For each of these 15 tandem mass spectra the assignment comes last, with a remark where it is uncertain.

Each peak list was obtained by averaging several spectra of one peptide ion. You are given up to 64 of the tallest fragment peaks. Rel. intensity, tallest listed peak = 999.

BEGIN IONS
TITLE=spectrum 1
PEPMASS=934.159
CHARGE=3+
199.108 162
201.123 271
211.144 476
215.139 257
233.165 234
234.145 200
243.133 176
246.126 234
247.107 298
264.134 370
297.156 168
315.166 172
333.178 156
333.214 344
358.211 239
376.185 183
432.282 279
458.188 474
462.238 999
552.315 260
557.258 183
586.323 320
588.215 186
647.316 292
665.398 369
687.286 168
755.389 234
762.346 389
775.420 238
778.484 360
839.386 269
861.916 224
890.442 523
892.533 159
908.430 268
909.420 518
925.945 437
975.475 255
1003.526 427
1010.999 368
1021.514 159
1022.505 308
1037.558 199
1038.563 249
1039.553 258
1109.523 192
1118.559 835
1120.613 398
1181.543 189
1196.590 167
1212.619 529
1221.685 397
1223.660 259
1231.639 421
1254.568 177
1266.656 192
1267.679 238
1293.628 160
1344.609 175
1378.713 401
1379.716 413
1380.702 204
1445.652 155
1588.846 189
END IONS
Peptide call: LKTDINNLNDAPIFLDIDDEVVSVK
Confidence: 90%
Matched peaks: {"y3": 333.21, "int(PIF)": 358.21, "int(FLD)": 376.19, "y4": 432.28, "int(PIFLD)": 586.32, "y7": 775.42, "y8": 890.44, "y9": 1003.53, "y10": 1118.56, "b11": 1212.62, "y11": 1231.64, "y12": 1378.71, "y12 iso1": 1379.72, "y12 iso2": 1380.70, "y14": 1588.85}

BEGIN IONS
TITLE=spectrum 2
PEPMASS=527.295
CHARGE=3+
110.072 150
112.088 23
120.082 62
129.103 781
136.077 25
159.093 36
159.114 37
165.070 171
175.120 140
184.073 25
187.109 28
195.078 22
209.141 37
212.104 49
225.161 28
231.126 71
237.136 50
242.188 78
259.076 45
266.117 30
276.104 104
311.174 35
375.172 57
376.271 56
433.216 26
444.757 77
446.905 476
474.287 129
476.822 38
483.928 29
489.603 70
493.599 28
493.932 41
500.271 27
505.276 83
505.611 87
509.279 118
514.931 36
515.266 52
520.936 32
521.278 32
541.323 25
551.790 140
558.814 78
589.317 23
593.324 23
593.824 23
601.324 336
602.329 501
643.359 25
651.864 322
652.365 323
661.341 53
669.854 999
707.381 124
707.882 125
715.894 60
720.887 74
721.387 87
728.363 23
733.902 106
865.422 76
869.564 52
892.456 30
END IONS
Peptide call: LKHVVREEDIWR
Confidence: 99%
Matched peaks: {"Imm-H": 110.07, "Imm-R-NH3": 112.09, "Imm-W": 159.09, "y1": 175.12, "b2-NH3": 225.16, "b2": 242.19, "y10 3+": 446.91, "y3": 474.29, "y11 3+": 489.60, "y8 2+": 551.79, "y4": 589.32, "y9 2+": 601.32, "y10-NH3 2+": 661.34, "y10 2+": 669.85, "y11 2+": 733.90}

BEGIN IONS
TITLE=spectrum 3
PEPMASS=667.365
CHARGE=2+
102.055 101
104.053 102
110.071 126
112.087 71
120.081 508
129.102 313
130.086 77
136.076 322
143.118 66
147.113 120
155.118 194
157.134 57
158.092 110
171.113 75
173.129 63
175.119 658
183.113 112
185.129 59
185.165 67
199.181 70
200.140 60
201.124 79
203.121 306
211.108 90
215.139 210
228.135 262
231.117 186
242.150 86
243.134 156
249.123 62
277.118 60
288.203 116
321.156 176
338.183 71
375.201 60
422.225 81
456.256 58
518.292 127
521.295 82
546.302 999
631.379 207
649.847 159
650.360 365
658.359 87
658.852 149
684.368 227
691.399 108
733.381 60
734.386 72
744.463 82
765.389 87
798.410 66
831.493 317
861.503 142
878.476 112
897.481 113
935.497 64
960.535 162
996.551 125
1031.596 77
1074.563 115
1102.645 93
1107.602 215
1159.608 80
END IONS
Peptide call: LEGRLDNVVYR
Confidence: 99%
Matched peaks: {"Imm-E": 102.06, "Imm-R-NH3": 112.09, "Imm-Y": 136.08, "y1-NH3": 158.09, "y1": 175.12, "a2": 215.14, "b2": 243.13, "y2-NH3": 321.16, "y2": 338.18, "b4": 456.26, "y9 2+": 546.30, "y5": 650.36, "parent-H2O 2+": 658.36, "parent-NH3 2+": 658.85, "b6": 684.37, "y6": 765.39, "b7": 798.41, "y7": 878.48, "b8": 897.48, "b9": 996.55, "y9-NH3": 1074.56, "b10": 1159.61}

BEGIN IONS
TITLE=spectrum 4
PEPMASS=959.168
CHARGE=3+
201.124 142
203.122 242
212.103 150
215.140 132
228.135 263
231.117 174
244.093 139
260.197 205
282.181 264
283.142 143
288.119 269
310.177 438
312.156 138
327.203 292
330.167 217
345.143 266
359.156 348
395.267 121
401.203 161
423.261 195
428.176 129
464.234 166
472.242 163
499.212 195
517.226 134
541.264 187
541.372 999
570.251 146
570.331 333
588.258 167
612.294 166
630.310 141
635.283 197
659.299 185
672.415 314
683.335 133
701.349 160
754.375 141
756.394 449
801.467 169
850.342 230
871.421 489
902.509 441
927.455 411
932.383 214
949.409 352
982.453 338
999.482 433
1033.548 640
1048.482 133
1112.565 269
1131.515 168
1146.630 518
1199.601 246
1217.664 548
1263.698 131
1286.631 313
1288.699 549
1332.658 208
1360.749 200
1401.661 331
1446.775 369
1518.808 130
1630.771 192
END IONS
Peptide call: LDETTRNKITDAASAAALMTEMPAIIK
Confidence: 90%
Matched peaks: {"a2": 201.12, "y2": 260.20, "int(PAI)": 282.18, "int(TDA)": 288.12, "int(AAAL)": 327.20, "a3": 330.17, "int(DAAS)": 345.14, "int(TDAA)": 359.16, "int(PAII)": 395.27, "int(ITDA)": 401.20, "y5": 541.37, "y6": 672.42, "y7": 801.47, "y8": 902.51, "y9": 1033.55, "y10": 1146.63, "y11": 1217.66, "y12": 1288.70, "y14": 1446.78}

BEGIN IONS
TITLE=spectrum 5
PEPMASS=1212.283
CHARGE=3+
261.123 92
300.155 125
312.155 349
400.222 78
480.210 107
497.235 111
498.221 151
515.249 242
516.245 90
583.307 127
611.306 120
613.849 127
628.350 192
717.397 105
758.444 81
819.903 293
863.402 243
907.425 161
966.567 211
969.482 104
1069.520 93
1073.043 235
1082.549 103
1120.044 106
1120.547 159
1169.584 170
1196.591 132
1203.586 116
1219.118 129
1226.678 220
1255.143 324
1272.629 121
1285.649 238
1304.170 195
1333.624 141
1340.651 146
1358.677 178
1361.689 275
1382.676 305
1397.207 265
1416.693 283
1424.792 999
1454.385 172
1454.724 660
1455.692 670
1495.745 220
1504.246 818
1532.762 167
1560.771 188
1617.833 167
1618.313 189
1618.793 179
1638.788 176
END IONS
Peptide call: LDATNIVDADVAVVTSIALDHTDWLGPDRESIGR
Confidence: 90%
Matched peaks: {"b3": 300.16, "int(ATNI)": 400.22, "b5-H2O": 497.24, "b5-NH3": 498.22, "b5": 515.25, "int(TDWL)": 516.25, "b6-NH3": 611.31, "y6": 717.40, "y14 2+": 819.90, "y17 2+": 969.48, "y19 2+": 1069.52, "y10-NH3": 1082.55, "y20 2+": 1120.04, "y20 2+ iso1": 1120.55, "y21 2+": 1169.58, "y22 2+": 1219.12, "y11": 1285.65, "y24 2+": 1304.17, "y25 2+": 1361.69, "y12-H2O": 1382.68, "y26 2+": 1397.21, "y27 2+": 1454.72, "y28-NH3 2+": 1495.75, "y28 2+": 1504.25, "y29 2+": 1560.77, "y30 2+": 1617.83, "y30 2+ iso1": 1618.31, "y30 2+ iso2": 1618.79, "y14": 1638.79}

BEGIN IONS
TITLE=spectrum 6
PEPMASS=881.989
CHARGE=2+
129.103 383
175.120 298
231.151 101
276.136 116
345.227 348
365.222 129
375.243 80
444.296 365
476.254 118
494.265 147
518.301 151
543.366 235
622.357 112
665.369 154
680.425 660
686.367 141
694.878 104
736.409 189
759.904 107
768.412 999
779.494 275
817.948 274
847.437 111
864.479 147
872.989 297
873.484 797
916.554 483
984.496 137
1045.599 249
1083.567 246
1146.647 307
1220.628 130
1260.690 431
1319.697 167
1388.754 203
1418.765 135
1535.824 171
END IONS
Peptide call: KVFQNTEHVHVVGLR
Confidence: 99%
Matched peaks: {"y1": 175.12, "int(FQ)": 276.14, "y3": 345.23, "b3": 375.24, "y4": 444.30, "y5": 543.37, "y6": 680.43, "y12-NH3 2+": 686.37, "y12 2+": 694.88, "y13-NH3 2+": 759.90, "y13 2+": 768.41, "y7": 779.49, "y14 2+": 817.95, "b7": 847.44, "parent-H2O 2+": 872.99, "parent-NH3 2+": 873.48, "y8": 916.55, "b8": 984.50, "y9": 1045.60, "b9": 1083.57, "y10": 1146.65, "b10": 1220.63, "y11": 1260.69, "b11": 1319.70, "y12": 1388.75, "b12": 1418.77, "y13": 1535.82}

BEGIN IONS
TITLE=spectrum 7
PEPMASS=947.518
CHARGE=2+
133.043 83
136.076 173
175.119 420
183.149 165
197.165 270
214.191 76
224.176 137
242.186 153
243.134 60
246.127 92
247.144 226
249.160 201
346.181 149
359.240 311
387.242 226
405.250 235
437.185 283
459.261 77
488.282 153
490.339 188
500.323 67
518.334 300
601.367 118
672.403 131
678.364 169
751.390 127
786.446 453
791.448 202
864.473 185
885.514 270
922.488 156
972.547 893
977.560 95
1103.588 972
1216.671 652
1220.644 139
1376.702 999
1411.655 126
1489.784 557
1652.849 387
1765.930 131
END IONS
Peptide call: KLYLC[+57.0215]LMSVNALEAIR
Confidence: 99%
Matched peaks: {"Imm-C(cam)": 133.04, "Imm-Y": 136.08, "y1": 175.12, "a2": 214.19, "b2-H2O": 224.18, "b2": 242.19, "int(LE)": 243.13, "y3": 359.24, "b3-H2O": 387.24, "b3": 405.25, "int(YLC[+57.0215])": 437.19, "y4": 488.28, "a4": 490.34, "b4-H2O": 500.32, "b4": 518.33, "y5": 601.37, "y6": 672.40, "b5": 678.36, "y7": 786.45, "b6": 791.45, "y8": 885.51, "b7": 922.49, "y9": 972.55, "y10": 1103.59, "y11": 1216.67, "y12": 1376.70, "y13": 1489.78, "y14": 1652.85, "y15": 1765.93}

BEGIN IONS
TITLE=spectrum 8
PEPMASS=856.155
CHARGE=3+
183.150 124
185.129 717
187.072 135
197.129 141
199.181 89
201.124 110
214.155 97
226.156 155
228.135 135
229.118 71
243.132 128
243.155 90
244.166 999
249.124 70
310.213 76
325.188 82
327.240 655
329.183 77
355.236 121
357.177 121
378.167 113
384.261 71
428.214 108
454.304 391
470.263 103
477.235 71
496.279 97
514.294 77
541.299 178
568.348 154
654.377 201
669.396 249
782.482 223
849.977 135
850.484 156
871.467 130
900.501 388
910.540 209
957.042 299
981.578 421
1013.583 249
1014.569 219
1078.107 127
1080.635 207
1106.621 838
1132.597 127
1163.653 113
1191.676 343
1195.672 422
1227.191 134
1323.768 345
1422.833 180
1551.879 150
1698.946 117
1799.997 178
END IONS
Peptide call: LAGIGELITFEVKDVAQLTNPLPK
Confidence: 99%
Matched peaks: {"b2": 185.13, "int(GE)": 187.07, "int(EV-CO)": 201.12, "a3": 214.16, "y2-H2O": 226.16, "int(GIG)": 228.14, "int(EV)": 229.12, "int(EL)": 243.13, "y2": 244.17, "int(TF)": 249.12, "int(NPL)": 325.19, "a4": 327.24, "int(LTN)": 329.18, "b4": 355.24, "int(GIGE)": 357.18, "int(TFE)": 378.17, "y4": 454.30, "int(TFEV)": 477.24, "b6": 541.30, "y5": 568.35, "b7": 654.38, "y6": 669.40, "y7": 782.48, "y15 2+": 849.98, "parent-NH3 3+": 850.48, "y16 2+": 900.50, "y8": 910.54, "y17 2+": 957.04, "y9": 981.58, "y18 2+": 1013.58, "y19 2+": 1078.11, "y10": 1080.64, "y20 2+": 1106.62, "y22 2+": 1191.68, "y11": 1195.67, "y23 2+": 1227.19, "y12": 1323.77, "y13": 1422.83, "y14": 1551.88, "y15": 1698.95, "y16": 1800.00}

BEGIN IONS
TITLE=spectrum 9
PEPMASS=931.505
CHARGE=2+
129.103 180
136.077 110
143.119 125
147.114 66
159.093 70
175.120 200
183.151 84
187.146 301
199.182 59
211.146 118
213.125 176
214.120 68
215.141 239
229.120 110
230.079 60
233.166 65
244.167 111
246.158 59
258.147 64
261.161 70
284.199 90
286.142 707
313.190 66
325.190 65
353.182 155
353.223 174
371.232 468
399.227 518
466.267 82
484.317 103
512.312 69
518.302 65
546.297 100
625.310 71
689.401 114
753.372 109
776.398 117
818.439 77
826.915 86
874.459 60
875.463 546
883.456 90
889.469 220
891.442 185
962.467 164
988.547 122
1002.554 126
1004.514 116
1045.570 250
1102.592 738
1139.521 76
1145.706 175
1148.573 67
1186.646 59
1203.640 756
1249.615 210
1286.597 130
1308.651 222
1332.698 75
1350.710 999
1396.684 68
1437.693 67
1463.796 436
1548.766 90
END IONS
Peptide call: LDGIIFTGGIGENSSLIR
Confidence: 99%
Matched peaks: {"y1": 175.12, "b2": 229.12, "int(IF-CO)": 233.17, "a3": 258.15, "int(IF)": 261.16, "int(GII)": 284.20, "b3": 286.14, "a4": 371.23, "b4": 399.23, "a5": 484.32, "b5": 512.31, "y6": 689.40, "y7": 818.44, "y8": 875.46, "y9": 988.55, "y10": 1045.57, "y11": 1102.59, "y12": 1203.64, "y13-H2O": 1332.70, "y13": 1350.71, "y14": 1463.80}

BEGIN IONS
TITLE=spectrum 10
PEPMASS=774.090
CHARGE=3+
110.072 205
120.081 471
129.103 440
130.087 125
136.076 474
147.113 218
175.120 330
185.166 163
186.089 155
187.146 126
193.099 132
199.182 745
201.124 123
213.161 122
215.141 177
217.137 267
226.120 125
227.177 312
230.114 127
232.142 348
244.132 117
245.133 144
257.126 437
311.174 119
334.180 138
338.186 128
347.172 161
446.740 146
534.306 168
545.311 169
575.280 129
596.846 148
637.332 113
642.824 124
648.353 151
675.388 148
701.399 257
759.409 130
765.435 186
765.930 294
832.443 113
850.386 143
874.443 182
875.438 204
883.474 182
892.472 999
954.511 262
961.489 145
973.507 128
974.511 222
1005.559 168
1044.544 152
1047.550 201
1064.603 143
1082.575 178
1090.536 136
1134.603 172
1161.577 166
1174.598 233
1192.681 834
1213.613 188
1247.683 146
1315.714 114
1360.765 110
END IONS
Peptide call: LITSSSADGKLLEIPFNPVYR
Confidence: 99%
Matched peaks: {"Imm-F": 120.08, "Imm-Y": 136.08, "y1": 175.12, "a2": 199.18, "b2": 227.18, "int(NPV)": 311.17, "y2": 338.19, "y7 2+": 446.74, "y4": 534.31, "y5": 648.35, "y7-NH3": 875.44, "y7": 892.47, "y8": 1005.56, "y19 2+": 1047.55, "y9": 1134.60, "y10": 1247.68, "b13": 1315.71, "y11": 1360.77}

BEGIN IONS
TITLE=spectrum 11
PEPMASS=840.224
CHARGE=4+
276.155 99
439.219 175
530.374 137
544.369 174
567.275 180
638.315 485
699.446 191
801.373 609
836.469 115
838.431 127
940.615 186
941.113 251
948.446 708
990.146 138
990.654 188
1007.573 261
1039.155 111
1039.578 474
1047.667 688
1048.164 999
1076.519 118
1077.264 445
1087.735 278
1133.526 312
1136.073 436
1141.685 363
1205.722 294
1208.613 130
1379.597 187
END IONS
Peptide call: KIVIRPLPGLPVIRDLVVDMGQFYAQYEK
Confidence: 99%
Matched peaks: {"y2": 276.16, "y3": 439.22, "b10 2+": 544.37, "y4": 567.28, "y5": 638.32, "y6": 801.37, "b17 2+": 940.62, "b17 2+ iso1": 941.11, "y7": 948.45, "b18 2+": 990.15, "b18 2+ iso1": 990.65, "b19-NH3 2+": 1039.16, "y27 3+": 1039.58, "b19 2+": 1047.67, "b19 2+ iso1": 1048.16, "y8": 1076.52, "y28 3+": 1077.26, "b10": 1087.74, "y9": 1133.53, "y19 2+": 1136.07, "b21 2+": 1141.69, "b22 2+": 1205.72, "y11": 1379.60}

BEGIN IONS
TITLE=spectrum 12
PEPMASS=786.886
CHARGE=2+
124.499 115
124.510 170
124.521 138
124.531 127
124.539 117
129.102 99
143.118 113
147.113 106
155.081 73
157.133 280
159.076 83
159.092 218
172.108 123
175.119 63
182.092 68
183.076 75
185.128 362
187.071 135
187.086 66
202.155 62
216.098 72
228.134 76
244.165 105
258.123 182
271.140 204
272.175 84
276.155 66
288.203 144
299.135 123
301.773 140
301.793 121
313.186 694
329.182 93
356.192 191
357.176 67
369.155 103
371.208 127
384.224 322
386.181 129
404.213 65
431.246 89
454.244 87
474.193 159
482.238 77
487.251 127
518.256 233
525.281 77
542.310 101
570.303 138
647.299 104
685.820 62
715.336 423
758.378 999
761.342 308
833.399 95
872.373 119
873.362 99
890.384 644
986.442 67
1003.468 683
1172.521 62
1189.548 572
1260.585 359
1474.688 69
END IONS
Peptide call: LAQAWIENENQEK
Confidence: 99%
Matched peaks: {"y1-H2O": 129.10, "y1": 147.11, "a2": 157.13, "Imm-W": 159.09, "b2": 185.13, "int(AW)": 258.12, "int(AQA)": 271.14, "y2": 276.16, "b3": 313.19, "int(IEN)": 357.18, "int(AWI)": 371.21, "b4": 384.22, "int(QAW)": 386.18, "y3": 404.21, "y4": 518.26, "a5": 542.31, "b5": 570.30, "y5": 647.30, "y11-H2O 2+": 685.82, "y6": 761.34, "y7-H2O": 872.37, "y7-NH3": 873.36, "y7": 890.38, "y8-NH3": 986.44, "y8": 1003.47, "y9-NH3": 1172.52, "y9": 1189.55, "y10": 1260.59}

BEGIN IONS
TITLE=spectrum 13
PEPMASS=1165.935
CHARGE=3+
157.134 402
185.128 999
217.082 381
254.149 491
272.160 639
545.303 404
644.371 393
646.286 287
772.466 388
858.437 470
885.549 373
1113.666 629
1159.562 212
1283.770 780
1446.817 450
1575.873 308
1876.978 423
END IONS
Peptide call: LASEPSGQEFLVFTLGDEEYGIDILKVQEIR
Confidence: 90%
Matched peaks: {"a2": 157.13, "b2": 185.13, "int(SE)": 217.08, "b3-H2O": 254.15, "b3": 272.16, "y4": 545.30, "y5": 644.37, "int(PSGQEF)": 646.29, "y6": 772.47, "y7": 885.55, "y9": 1113.67, "b11": 1159.56, "y11": 1283.77, "y12": 1446.82, "y13": 1575.87, "y16": 1876.98}

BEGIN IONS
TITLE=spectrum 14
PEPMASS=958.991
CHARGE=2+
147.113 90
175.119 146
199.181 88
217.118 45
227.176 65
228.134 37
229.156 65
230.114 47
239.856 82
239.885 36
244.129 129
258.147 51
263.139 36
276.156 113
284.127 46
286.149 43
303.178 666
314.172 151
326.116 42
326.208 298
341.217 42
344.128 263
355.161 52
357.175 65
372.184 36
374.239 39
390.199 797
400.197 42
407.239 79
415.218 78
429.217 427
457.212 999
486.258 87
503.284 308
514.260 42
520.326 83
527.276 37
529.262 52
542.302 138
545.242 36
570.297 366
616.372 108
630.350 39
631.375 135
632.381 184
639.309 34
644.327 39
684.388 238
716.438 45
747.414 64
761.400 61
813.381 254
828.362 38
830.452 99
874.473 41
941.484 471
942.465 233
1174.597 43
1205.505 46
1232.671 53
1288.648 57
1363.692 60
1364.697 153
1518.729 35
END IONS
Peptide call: LITATENGN[+0.9840]QLMQQNIK
Confidence: 65%
Alternatives: LITATEN[+0.9840]GNQLMQQNIK [20%]
Too few site-determining ions to place the modification firmly.
Matched peaks for the leading candidate: {"y1": 147.11, "a2": 199.18, "b2": 227.18, "y3": 374.24, "y5": 630.35, "y6": 761.40, "y7": 874.47, "y10": 1174.60, "y11": 1288.65, "y13": 1518.73}

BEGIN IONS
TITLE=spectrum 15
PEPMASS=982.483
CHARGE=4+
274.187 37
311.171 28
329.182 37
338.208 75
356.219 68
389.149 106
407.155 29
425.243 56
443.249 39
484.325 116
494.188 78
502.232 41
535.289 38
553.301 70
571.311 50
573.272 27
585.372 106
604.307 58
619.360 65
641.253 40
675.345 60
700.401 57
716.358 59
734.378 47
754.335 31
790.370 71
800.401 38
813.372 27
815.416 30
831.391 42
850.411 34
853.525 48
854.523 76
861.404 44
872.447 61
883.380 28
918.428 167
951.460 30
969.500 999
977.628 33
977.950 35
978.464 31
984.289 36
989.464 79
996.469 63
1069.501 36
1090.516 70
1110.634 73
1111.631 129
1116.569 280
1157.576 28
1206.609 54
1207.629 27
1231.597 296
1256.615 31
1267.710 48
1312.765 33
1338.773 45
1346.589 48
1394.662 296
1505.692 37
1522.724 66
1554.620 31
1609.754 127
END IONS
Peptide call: KM[+15.9949]QELAQVSQKLM[+15.9949]EIAQQQHAQQQTAGADASANNAK
Confidence: 90%
Matched peaks: {"y6": 604.31, "y7": 675.35, "y8": 790.37, "y9": 861.40, "y10": 918.43, "y11": 989.46, "y21 2+": 1069.50, "y12": 1090.52}

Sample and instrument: The sample comes from Escherichia coli. Fragment ions were generated by HCD.